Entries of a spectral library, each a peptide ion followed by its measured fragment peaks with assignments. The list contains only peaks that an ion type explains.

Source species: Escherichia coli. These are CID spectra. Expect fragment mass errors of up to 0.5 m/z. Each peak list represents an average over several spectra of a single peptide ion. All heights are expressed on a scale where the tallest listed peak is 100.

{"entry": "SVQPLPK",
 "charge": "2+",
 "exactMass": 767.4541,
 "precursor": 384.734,
 "data": [[159.10, 35, "a2"], [187.10, 31, "b2"], [244.30, 9, "y2"], [291.80, 12, "y5(2+)"], [297.10, 3, "b3-H2O"], [315.20, 22, "b3"], [454.30, 82, "y4"], [455.30, 15, "y4+i"], [525.10, 17, "b5"], [526.10, 3, "b5+i"], [565.30, 24, "y5-NH3"], [566.30, 5, "y5-NH3+i"], [582.30, 100, "y5"], [583.30, 19, "y5+i"]]}
Certainty: very high